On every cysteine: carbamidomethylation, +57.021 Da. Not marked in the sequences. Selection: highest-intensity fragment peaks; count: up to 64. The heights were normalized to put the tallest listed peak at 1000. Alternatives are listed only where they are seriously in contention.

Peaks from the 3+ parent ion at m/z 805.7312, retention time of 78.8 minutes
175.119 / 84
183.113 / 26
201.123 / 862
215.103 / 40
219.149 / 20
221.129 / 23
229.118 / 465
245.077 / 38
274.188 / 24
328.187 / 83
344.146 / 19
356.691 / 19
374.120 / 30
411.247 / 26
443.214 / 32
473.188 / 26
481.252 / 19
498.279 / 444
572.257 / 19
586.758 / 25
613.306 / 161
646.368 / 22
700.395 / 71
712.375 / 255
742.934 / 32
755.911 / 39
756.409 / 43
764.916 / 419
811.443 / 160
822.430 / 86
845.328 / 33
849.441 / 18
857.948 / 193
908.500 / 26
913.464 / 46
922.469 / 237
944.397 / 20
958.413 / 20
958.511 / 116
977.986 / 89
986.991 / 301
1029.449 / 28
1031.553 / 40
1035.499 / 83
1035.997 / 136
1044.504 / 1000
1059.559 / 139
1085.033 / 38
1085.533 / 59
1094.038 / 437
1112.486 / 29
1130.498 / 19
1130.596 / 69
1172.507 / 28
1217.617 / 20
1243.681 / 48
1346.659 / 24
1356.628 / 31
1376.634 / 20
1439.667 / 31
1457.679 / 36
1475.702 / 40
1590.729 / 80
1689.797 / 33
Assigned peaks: {"y1": 175.119, "y2": 274.188, "y3": 411.247, "y4": 498.279, "y5": 613.306, "y6": 712.375, "y6++": 356.691, "y7": 811.443, "y8": 958.511, "y9": 1059.559, "y10": 1130.596, "y11": 1243.681, "y12++": 700.395, "y13++": 764.916, "y14++": 822.430, "y15++": 857.948, "y16++": 922.469, "y17++": 986.991, "y18++": 1044.504, "y19++": 1094.038, "b2": 229.118, "b3": 328.187, "b4": 443.214, "b5": 572.257, "b10": 1172.507, "b10++": 586.758, "b12": 1356.628, "b13": 1457.679, "y4-NH3": 481.252, "y13-H2O++": 755.911, "y13-NH3++": 756.409, "y15-NH3++": 849.441, "y16-H2O++": 913.464, "y17-H2O++": 977.986, "y18-H2O++": 1035.499, "y18-NH3++": 1035.997, "y19-H2O++": 1085.033, "y19-NH3++": 1085.533, "b13-H2O": 1439.667, "a2": 201.123, "int VD": 215.103, "int DE": 245.077, "int VDE": 344.146, "int DEE": 374.120, "int VDEE": 473.188}
Proposed sequence: DLVDEEADERLATFVVDSHVR, very strong, 99%
PTMs: none
Calculated mass: 2414.1714 Da
Intensity explained: 92%
Bond coverage: 19 of 20
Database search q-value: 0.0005
Taxon: Saccharomyces cerevisiae
Neutral mass: 2414.172 Da
Residues whose order the peaks leave open: D1-L2

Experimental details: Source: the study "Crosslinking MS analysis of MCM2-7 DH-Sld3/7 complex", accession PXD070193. The sample analysed here came from Saccharomyces cerevisiae. Sample conditions: run type: fraction series; material: purified MCM2-7 double hexamer-Sld3/Sld7 protein complex; treatment: BS3 crosslinking; dose: 5 mM BS3; extract: tryptic peptides, size exclusion enriched crosslinked peptides; fraction: SEC fraction 9. The proteins underwent trypsin digestion. Note that the instrument was Orbitrap Fusion Lumos.